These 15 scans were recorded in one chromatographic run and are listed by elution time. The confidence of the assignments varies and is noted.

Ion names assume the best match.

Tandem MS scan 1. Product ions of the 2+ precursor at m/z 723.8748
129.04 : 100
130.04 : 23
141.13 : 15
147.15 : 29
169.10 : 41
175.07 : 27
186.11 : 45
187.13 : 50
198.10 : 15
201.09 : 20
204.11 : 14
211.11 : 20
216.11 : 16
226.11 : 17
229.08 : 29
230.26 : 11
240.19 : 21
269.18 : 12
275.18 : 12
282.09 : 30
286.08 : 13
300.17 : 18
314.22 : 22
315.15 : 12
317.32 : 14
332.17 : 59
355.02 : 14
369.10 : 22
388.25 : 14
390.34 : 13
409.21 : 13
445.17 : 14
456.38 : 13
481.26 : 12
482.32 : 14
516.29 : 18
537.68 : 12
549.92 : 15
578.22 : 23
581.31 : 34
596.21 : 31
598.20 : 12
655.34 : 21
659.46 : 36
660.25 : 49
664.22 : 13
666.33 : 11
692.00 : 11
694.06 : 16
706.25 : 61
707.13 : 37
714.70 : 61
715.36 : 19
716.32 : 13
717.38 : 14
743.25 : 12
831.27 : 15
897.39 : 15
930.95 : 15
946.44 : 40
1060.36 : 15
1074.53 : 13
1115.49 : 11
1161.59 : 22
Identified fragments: {"y1-18": 129.04, "prec-18(2+)": 714.70, "y2": 332.17, "b2": 187.13, "b2-18": 169.10, "y8": 946.44, "y12(2+)": 659.46, "y10(2+)": 581.31, "y1": 147.15, "y2-18": 314.22, "y10": 1161.59, "y4": 516.29, "y3": 445.17, "y9": 1074.53, "b3": 286.08, "b6-18": 598.20, "b11": 1115.49}
Candidates, best first:
#1 EGVSKDDAEALK[+57.0215]K 70%
#2 EGVSKDDAEALKK[+57.0215] 5%
#3 something else 25%
The site of the modification is ambiguous.
Observed mass: 1445.735 Da

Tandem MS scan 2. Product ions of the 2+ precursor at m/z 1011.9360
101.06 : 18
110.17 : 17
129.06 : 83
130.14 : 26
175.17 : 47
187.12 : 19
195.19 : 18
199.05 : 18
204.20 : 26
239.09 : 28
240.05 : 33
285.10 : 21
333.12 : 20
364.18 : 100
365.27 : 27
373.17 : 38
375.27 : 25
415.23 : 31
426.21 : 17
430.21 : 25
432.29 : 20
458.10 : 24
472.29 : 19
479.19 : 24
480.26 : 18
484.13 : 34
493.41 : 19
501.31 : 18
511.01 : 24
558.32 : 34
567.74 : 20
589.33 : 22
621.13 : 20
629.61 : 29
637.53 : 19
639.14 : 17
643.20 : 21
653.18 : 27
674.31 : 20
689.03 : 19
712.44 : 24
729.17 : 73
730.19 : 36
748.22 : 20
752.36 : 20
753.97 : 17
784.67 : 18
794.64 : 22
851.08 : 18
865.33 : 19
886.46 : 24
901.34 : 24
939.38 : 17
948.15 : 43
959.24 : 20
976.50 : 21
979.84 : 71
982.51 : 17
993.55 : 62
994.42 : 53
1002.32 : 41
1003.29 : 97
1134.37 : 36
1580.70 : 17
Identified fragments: {"y3": 364.18, "prec-17(2+)": 1003.29, "y1-18": 129.06, "y6": 729.17, "y9": 1002.32, "y6+i": 730.19, "b5": 558.32, "b2-17": 240.05, "a4": 415.23, "b2-18": 239.09, "y3+i": 365.27, "y2": 204.20, "y4": 479.19, "y8": 901.34, "b9(2+)": 511.01, "y2-17": 187.12, "a1": 101.06, "b4-17": 426.21}
Candidates, best first:
#1 KQSVDAM[+15.9949]LMTGDSYDC[+57.0215]GK at M+1 65%
#2 KQSVDAMLM[+15.9949]TGDSYDC[+57.0215]GK at M+1 30%
The site of the modification is ambiguous.
Observed mass: 2021.857 Da (M+1 peak)

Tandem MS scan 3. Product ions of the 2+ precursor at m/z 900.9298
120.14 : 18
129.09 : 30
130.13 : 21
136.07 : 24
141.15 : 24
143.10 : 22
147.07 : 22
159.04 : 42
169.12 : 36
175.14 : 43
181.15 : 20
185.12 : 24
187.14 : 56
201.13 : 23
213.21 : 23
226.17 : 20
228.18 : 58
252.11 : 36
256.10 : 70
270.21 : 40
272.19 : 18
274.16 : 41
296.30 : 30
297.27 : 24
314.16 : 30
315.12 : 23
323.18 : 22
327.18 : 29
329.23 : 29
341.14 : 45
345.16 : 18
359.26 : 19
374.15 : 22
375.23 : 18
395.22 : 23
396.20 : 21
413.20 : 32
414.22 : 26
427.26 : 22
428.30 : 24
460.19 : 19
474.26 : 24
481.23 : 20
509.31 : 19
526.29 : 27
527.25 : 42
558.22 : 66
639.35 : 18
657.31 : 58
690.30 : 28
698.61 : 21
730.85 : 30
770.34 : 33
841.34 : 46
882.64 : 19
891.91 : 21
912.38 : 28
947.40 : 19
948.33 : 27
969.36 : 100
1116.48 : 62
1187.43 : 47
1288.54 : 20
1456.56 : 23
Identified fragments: {"y11": 969.36, "b3-18": 256.10, "y6": 558.22, "y12": 1116.48, "y7": 657.31, "b2": 187.14, "y13": 1187.43, "y9": 841.34, "y1": 175.14, "a2": 159.04, "b3": 274.16, "b2-18": 169.12, "y8": 770.34, "y3": 329.23, "b4-18": 327.18, "y10": 912.38, "y16": 1456.56, "y4-17": 427.26, "prec-18(2+)": 891.91, "y14": 1288.54, "y7-18": 639.35, "b4": 345.16, "imm F": 120.14}
Candidates, best first:
#1 GESAPATAFGAAIVGGDN[-17.0265]GR 70%
#2 something else 30%
Observed mass: 1799.845 Da

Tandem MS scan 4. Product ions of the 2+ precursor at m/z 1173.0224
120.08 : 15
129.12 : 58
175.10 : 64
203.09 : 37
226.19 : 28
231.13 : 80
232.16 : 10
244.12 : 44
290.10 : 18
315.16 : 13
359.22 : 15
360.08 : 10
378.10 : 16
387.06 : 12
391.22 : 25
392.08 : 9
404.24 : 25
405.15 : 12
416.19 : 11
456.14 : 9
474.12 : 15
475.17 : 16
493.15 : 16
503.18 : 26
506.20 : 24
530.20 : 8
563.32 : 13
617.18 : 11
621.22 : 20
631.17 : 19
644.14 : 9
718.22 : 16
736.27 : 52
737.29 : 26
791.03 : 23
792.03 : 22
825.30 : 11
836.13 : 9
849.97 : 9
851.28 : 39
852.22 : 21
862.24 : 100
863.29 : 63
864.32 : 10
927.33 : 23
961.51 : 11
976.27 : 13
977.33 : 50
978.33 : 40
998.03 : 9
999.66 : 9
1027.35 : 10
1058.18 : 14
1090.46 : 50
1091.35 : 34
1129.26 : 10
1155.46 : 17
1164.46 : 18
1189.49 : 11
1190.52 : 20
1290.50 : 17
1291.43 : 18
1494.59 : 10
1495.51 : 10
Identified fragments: {"y7": 862.24, "b2": 231.13, "y1": 175.10, "y7+i": 863.29, "b6": 736.27, "y8": 977.33, "y9": 1090.46, "y8+i": 978.33, "b7": 851.28, "a2": 203.09, "y9+i": 1091.35, "y4": 503.18, "b6+i": 737.29, "y3": 404.24, "y16(2+)": 927.33, "b7+i": 852.22, "b5": 621.22, "y5": 631.17, "y2": 290.10, "y11": 1290.50, "b3": 378.10, "b4": 493.15, "b6-18": 718.22, "b4-18": 475.17, "imm F": 120.08, "y18(2+)": 1058.18, "y3-17": 387.06, "y10": 1189.49, "y13+i": 1495.51, "y13": 1494.59, "a9": 1027.35}
Candidates, best first:
#1 TEFDKDN[+0.9840]GFTVLDAC[+57.0215]QVNDR 90%
#2 TEFDKDNGFTVLDAC[+57.0215]Q[+0.9840]VNDR 5%
The site of the modification is ambiguous.
PTMs: deamidation on N7 and carbamidomethylation on C15
Mass error: +1.1 ppm
Observed mass: 2344.030 Da

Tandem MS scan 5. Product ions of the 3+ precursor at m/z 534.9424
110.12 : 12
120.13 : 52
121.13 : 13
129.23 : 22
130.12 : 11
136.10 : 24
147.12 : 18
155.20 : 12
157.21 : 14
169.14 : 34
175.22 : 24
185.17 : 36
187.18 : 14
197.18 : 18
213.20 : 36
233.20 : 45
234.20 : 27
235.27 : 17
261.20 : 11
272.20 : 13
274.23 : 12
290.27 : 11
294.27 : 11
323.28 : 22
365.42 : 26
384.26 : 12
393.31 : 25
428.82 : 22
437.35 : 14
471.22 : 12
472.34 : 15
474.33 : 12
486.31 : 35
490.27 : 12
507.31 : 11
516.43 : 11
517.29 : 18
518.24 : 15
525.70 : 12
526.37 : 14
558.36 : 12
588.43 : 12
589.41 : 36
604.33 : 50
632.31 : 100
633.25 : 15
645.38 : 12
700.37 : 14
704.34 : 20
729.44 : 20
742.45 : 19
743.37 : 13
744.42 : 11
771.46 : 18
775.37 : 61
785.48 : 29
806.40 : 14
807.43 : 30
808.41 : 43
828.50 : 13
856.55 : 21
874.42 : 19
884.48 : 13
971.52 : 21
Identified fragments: {"b5": 632.31, "y7": 775.37, "imm F": 120.13, "a5": 604.33, "y5": 589.41, "y9(2+)": 486.31, "b6(2+)": 365.42, "y9": 971.52, "y6": 704.34, "y8": 874.42, "y1": 147.12, "y4": 518.24, "b5+i": 633.25, "b7": 828.50, "b2 or y2-18": 272.20, "y2": 290.27}
Candidates, best first:
#1 DRFNVPVADADLE[+14.0157]K 85%
#2 something else 15%
PTMs: methylation on E13
Mass error: +0.3 ppm
Observed mass: 1601.805 Da

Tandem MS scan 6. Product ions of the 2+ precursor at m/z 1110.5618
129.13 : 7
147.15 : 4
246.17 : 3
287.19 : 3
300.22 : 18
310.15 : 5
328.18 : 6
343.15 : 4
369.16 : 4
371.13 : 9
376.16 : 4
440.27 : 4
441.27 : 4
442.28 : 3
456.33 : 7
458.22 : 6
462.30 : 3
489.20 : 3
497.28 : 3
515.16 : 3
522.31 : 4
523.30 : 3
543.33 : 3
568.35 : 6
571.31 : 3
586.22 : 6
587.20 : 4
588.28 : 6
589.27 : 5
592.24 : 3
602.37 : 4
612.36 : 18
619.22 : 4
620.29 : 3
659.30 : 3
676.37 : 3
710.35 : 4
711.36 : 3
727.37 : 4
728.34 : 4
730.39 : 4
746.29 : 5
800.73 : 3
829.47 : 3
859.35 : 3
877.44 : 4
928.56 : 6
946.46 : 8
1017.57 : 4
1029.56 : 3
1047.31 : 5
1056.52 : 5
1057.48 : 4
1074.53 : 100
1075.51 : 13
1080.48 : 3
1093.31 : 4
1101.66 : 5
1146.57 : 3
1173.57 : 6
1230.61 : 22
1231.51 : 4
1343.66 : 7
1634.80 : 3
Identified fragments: {"y9": 1074.53, "y11": 1230.61, "b3": 300.22, "y5": 612.36, "y9+i": 1075.51, "b4": 371.13, "y4": 456.33, "y1-18": 129.13, "y12": 1343.66, "y10": 1173.57, "b6-18": 568.35, "b6": 586.22, "b5": 458.22, "b7": 746.29, "b10": 1047.31, "y9-18": 1056.52, "prec-18(2+)": 1101.66, "b8": 877.44, "b7-18": 728.34, "b5-18": 440.27, "a4": 343.15, "y6": 727.37, "y1": 147.15, "y6-17": 710.35, "y11+i": 1231.51, "y18(2+)": 1017.57, "b8-18": 859.35, "y14": 1634.80, "y2": 246.17, "b11": 1146.57}
Candidates, best first:
#1 ADLASQC[+57.0215]MLGVPSYDRPLVK 99%
PTMs: carbamidomethylation on C7
Mass error: +0.5 ppm
Observed mass: 2219.109 Da
Peptide ends: one end was not made by the enzyme

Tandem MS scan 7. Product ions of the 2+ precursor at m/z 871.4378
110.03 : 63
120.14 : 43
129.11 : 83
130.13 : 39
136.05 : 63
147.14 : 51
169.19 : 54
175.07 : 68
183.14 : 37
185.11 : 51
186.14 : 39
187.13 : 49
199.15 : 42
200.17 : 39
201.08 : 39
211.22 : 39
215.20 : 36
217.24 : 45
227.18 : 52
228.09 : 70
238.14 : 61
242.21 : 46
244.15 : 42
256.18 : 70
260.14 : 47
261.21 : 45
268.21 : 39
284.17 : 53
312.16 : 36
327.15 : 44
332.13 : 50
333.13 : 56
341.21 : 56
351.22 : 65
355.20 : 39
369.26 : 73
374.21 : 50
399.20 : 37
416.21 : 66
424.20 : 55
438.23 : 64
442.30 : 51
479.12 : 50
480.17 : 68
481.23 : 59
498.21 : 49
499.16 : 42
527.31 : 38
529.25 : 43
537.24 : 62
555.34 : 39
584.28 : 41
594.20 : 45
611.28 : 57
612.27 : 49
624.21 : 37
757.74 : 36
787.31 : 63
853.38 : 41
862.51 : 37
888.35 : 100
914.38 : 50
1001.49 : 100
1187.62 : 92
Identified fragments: {"y1-18": 129.11, "b2": 228.09, "y4": 438.23, "y7": 787.31, "imm Y": 136.05, "y1": 147.14, "b5": 529.25, "imm F": 120.14, "y6": 624.21}
Candidates, best first:
#1 VQPFGNIVVYADM[+15.9949]SGK at M+1 65%
#2 something else 35%
Observed mass: 1740.861 Da (M+1 peak)

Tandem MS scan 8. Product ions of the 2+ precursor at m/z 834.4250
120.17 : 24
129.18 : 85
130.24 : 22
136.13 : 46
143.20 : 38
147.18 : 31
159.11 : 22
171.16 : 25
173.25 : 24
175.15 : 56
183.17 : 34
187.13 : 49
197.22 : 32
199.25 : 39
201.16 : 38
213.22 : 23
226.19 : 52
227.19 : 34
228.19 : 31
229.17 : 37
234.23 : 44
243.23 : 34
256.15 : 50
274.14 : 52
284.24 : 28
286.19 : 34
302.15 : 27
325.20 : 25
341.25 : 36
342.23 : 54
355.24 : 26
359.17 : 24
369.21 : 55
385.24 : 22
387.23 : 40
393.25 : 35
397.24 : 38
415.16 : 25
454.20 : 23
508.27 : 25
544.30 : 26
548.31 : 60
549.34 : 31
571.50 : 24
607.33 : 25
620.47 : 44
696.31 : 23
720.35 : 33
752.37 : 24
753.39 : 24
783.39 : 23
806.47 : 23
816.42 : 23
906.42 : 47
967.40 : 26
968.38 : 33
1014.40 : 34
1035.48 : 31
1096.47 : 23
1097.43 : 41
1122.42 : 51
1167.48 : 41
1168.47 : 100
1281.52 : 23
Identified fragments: {"y4": 548.31, "y1": 175.15, "b4-18": 369.21, "b3": 274.14, "b3-18": 256.15, "b2": 187.13, "imm Y": 136.13, "y10": 1167.48, "b4": 387.23, "y8": 967.40, "y6": 752.37, "a4": 359.17, "b6": 571.50, "imm F": 120.17, "y9": 1096.47, "a2": 159.11}
Candidates, best first:
#1 GESLIAENTGFPYIR at M+1 95%
PTMs: none
Observed mass: 1666.835 Da (M+1 peak)

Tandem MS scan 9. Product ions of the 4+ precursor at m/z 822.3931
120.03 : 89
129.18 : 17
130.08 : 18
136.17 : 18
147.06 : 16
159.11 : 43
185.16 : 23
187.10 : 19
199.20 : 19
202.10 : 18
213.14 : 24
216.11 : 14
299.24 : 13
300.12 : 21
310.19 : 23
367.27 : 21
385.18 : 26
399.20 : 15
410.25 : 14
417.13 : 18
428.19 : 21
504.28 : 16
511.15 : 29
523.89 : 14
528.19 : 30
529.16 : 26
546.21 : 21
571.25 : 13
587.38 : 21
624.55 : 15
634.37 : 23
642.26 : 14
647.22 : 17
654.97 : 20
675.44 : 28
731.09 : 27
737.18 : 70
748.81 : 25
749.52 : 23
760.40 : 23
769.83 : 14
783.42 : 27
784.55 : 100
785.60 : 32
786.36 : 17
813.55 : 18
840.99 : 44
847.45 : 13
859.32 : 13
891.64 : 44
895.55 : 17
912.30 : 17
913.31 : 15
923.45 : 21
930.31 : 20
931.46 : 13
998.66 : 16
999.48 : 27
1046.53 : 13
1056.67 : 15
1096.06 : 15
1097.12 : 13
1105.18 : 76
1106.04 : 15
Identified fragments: {"y14(2+)": 784.55, "imm F": 120.03, "y20(2+)": 1105.18, "y20(3+)": 737.18, "y15(2+)": 840.99, "y16(2+)": 891.64, "imm W": 159.11, "b5-18": 528.19, "y12(2+)": 675.44, "y18(2+)": 999.48, "y2": 310.19, "y5": 634.37, "b2-17": 185.16, "b5": 546.21, "b8": 930.31, "b2": 202.10, "imm Y": 136.17, "y1-17": 130.08, "b4": 417.13, "y1-18": 129.18, "b8-18": 912.30, "b16(2+)": 895.55, "y1": 147.06, "b4-18": 399.20, "y19(2+)": 1056.67, "y7": 847.45, "y9": 1046.53, "b8+i": 931.46}
Candidates, best first:
#1 SNNTEPTWFPDSQTLAFTSDQAGRPQVYK at M+1 99%
PTMs: none
Observed mass: 3285.543 Da (M+1 peak)

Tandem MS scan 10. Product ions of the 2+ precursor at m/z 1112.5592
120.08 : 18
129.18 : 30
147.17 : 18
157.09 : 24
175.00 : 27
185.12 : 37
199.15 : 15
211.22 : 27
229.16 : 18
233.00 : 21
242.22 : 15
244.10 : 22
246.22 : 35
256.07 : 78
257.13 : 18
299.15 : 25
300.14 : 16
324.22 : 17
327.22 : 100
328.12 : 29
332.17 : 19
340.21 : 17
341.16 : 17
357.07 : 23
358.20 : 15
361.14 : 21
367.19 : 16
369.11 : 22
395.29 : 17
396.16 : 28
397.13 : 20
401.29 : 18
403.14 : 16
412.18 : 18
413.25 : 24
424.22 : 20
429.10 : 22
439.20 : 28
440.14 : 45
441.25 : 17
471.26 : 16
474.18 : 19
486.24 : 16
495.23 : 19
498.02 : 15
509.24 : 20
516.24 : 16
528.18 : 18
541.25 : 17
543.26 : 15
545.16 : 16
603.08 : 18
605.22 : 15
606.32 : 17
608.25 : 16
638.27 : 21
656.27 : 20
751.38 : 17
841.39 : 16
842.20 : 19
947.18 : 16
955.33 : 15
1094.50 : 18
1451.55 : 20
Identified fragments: {"b4": 327.22, "b3": 256.07, "b5": 440.14, "b2": 185.12, "y2": 246.22, "a4": 299.15, "a2": 157.09, "y3": 361.14, "b7-18": 656.27, "y2-17": 229.16, "a5": 412.18, "imm F": 120.08, "y1": 147.17, "b5+i": 441.25, "y7": 841.39, "y5": 605.22, "y8": 955.33}
Candidates, best first:
#1 ALAALFSVGQFYNHVEDDVK at M+1 98%
PTMs: none
Protein match: Uncharacterized protein (SPN3US_0257, G5DF00)
Observed mass: 2223.104 Da (M+1 peak)

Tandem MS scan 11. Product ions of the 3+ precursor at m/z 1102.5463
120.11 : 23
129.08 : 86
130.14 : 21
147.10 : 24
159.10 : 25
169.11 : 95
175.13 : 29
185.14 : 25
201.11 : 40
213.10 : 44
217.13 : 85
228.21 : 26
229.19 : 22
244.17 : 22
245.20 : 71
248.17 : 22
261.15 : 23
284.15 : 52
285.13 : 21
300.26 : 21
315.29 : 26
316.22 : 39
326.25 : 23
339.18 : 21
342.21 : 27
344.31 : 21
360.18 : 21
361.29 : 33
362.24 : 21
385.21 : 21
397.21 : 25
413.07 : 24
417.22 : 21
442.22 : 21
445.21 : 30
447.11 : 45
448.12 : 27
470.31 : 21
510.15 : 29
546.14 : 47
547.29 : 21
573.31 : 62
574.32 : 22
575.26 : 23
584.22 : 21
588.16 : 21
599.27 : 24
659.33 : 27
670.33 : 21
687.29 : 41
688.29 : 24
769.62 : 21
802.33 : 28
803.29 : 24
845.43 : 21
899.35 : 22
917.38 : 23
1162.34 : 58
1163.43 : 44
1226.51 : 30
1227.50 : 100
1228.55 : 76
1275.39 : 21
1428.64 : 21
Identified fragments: {"y1-18": 129.08, "a2": 217.13, "b2": 245.20, "y5": 573.31, "y11": 1162.34, "y11+i": 1163.43, "y6": 687.29, "b3": 316.22, "y3": 361.29, "b4": 445.21, "y7": 802.33, "imm W": 159.10, "b6-17": 599.27, "y1": 147.10, "y6+i": 688.29, "y8": 917.38, "y5+i": 574.32, "y2": 248.17, "b8-17 or y8-18": 899.35, "y14(2+)": 769.62, "a4": 417.22, "y6(2+) or y3-17": 344.31, "y6-17": 670.33, "y12": 1275.39}
Candidates, best first:
#1 LMAENGNWLVEVKPWYVIGSTDDNPDITK at M+1 98%
PTMs: none
Observed mass: 3304.617 Da (M+1 peak)

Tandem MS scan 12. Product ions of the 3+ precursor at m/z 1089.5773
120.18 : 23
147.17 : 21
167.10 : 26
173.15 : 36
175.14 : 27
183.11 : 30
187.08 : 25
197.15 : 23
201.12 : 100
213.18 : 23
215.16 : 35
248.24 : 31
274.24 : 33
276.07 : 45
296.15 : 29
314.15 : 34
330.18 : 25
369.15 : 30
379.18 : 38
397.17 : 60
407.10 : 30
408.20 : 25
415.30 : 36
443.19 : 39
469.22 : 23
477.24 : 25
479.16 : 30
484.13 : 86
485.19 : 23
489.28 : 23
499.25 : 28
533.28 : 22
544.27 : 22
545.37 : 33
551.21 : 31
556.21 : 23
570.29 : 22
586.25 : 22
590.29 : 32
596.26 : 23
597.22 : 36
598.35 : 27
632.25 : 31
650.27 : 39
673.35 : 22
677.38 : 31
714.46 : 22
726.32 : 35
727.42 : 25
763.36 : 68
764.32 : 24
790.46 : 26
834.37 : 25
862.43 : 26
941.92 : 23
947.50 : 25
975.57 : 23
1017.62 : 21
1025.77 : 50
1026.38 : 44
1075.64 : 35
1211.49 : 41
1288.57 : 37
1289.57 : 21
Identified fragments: {"b2": 201.12, "y19(2+)": 1026.38, "y12": 1288.57, "a2": 173.15, "b4": 415.30, "y20(2+)": 1075.64, "b3": 314.15, "y5": 590.29, "y6 or b6": 677.38, "y2": 248.24, "b2-18": 183.11, "b3-18 or y5(2+)": 296.15, "y7": 790.46, "y17(2+)": 941.92, "y4": 489.28, "y11(2+)": 596.26, "imm F": 120.18, "b5-18": 544.27, "y12+i": 1289.57, "y1": 147.17}
Candidates, best first:
#1 EALTFDDVLLVPAH[+57.0215]STVLPNTADLSTQLTK 35%
#2 something else 65%
Observed mass: 3265.710 Da

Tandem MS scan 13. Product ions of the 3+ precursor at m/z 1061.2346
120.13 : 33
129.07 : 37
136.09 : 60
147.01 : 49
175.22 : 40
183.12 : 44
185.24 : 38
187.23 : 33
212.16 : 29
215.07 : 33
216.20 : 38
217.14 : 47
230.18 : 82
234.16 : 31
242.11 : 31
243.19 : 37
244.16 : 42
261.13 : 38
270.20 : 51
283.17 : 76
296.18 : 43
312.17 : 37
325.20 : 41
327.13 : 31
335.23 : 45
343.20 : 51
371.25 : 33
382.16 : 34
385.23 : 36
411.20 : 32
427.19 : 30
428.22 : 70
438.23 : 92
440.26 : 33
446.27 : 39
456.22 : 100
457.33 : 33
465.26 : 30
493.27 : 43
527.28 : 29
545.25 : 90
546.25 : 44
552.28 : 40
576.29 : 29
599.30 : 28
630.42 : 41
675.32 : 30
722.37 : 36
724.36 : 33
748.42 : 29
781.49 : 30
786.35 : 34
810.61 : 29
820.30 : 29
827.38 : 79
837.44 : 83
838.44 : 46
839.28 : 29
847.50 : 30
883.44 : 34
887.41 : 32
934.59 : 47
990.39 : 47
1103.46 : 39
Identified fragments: {"b5": 456.22, "y5": 545.25, "b9": 837.44, "y8": 827.38, "imm Y": 136.09, "b4": 343.20, "b10": 934.59, "y9": 990.39, "b9+i": 838.44, "y3": 335.23, "y5+i": 546.25, "y10": 1103.46, "b2": 215.07, "b5+i": 457.33, "b8": 724.36, "y2": 234.16, "b9-17": 820.30, "y5-18": 527.28}
Candidates, best first:
#1 TLAGLPGNLPSVTGATEASVLGAIYPANPITQS at M+1 90%
PTMs: none
Observed mass: 3180.682 Da (M+1 peak)

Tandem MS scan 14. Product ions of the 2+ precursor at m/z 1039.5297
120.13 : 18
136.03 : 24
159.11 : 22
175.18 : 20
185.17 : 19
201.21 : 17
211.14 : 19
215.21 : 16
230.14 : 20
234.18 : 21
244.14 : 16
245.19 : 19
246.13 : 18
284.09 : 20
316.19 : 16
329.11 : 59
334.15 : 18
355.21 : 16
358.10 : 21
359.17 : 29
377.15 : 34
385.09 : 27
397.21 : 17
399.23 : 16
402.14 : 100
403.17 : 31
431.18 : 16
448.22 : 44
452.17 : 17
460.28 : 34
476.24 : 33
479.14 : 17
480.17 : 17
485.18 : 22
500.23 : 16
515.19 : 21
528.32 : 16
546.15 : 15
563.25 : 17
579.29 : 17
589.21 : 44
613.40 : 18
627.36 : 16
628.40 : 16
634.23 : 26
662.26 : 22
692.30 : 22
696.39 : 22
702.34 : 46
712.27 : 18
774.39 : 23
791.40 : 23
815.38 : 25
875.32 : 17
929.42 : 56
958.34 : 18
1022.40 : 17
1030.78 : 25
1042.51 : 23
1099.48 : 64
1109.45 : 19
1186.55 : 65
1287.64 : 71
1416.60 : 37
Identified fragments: {"y12": 1287.64, "y11": 1186.55, "y10": 1099.48, "b3": 329.11, "y8": 929.42, "y6": 702.34, "y5": 589.21, "a4": 448.22, "y13": 1416.60, "y4": 460.28, "b4": 476.24, "y3": 359.17, "a5": 634.23, "y7": 815.38, "b6": 791.40, "y9": 1042.51, "b5": 662.26, "imm W": 159.11, "y1": 175.18, "y2": 246.13, "imm F": 120.13, "b7-17": 875.32}
Candidates, best first:
#1 VN[+0.9840]NFWETSGLNILETLAR 85%
#2 VNN[+0.9840]FWETSGLNILETLAR 10%
The site of the modification is ambiguous.
PTMs: deamidation on N2
Mass error: -1.5 ppm
Observed mass: 2077.045 Da

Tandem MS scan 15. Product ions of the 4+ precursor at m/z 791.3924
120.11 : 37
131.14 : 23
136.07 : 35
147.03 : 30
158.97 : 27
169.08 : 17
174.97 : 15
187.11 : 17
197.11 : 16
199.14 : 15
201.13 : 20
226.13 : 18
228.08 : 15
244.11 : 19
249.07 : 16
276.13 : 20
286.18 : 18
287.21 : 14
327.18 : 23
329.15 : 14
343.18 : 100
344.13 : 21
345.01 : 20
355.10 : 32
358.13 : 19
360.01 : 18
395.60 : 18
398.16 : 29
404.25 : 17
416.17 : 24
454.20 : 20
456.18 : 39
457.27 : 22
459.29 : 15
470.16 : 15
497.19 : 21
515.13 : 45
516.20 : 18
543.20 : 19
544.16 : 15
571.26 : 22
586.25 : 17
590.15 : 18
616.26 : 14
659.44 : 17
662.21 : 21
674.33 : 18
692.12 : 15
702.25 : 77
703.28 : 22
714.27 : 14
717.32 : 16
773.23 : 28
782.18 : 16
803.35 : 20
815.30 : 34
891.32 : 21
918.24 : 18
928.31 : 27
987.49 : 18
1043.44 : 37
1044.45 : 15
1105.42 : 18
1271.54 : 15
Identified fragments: {"y3": 343.18, "y6": 702.25, "b6": 515.13, "y4": 456.18, "y9": 1043.44, "imm F": 120.11, "y7": 815.30, "y1": 147.03, "b5-18": 398.16, "b8-17": 773.23, "b2": 158.97, "y8": 928.31, "b5": 416.17, "y5": 571.26, "y6+i": 703.28, "b6-18": 497.19, "b7": 662.21, "b9": 918.24, "b6+i": 516.20, "y5(2+)": 286.18, "y11": 1271.54, "y9+i": 1044.45, "y2-18": 228.08}
Candidates, best first:
#1 SAADAVFQQLGGGDVSGAMQDIDLIMDIPVK at M+1 98%
PTMs: none
Observed mass: 3161.540 Da (M+1 peak)

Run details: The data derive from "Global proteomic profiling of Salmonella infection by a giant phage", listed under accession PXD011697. Sampled organism(s): Salmonella phage SPN3US. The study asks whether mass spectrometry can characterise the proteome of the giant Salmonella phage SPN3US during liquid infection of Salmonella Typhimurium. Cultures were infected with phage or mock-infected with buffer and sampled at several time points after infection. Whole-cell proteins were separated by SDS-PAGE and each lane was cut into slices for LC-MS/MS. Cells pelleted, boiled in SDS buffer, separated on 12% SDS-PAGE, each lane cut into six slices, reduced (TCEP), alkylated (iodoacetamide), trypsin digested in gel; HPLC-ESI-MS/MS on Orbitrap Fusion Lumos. The sample: material: cells; medium: M9CA medium with glucose. Digestion: trypsin. Instrument for these spectra: Orbitrap Fusion Lumos. Fragment masses are of low resolution, good to about 0.5 m/z.